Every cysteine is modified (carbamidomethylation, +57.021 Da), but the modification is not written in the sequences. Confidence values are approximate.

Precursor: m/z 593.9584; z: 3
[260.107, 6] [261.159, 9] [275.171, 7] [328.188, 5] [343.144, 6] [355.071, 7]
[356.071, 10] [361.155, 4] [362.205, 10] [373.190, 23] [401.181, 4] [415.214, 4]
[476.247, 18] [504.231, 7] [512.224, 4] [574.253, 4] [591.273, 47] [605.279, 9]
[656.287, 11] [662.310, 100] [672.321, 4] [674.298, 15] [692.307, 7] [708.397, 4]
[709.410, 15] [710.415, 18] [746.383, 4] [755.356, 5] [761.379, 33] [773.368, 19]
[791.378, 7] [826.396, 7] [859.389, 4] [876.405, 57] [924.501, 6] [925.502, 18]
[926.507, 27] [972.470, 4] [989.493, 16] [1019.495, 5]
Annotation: {"260.11": "QM internal", "275.17": "y3", "328.19": "VLD internal", "343.14": "QMT-H2O internal", "361.16": "QMT internal", "362.21": "y4", "373.19": "b3", "476.25": "y5", "504.23": "b4", "591.27": "y6", "605.28": "b5", "662.31": "y7", "674.30": "b6-H2O", "692.31": "b6", "761.38": "y8", "773.37": "b7-H2O", "791.38": "b7", "876.41": "y9", "972.47": "y10-NH3", "989.49": "y10", "1019.50": "b9"}
Candidate: MIQMTSVLDVADNSGAK, probability 0.99
Molecular formula: C73H126N20O27S2; Monoisotopic mass: 1778.8543 Da; Cleavages seen: 12 of 16; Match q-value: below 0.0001; Observed mass: 1778.853 Da; Order not fixed by the main ion series: M1-Q3, G15-K17

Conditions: Organism(s): Myxococcus xanthus. Cells with biotin 100 µM and cephalexin 35 µg/ml for 4 h; RIPA lysis, streptavidin bead enrichment, on-bead trypsin digest, C18 desalting; nanoLC C18 40 min gradient, Orbitrap Exploris 480, data-dependent acquisition. Sample details: material: cells; treatment: biotin 100 µM and cephalexin 35 µg/ml; time: 4 h; medium: 1% CTT liquid medium; extract: streptavidin enrichment of biotinylated proteins, on-bead tryptic digest. Protease used: trypsin. Fragment spectra were generated by HCD and measured on Orbitrap Exploris 480.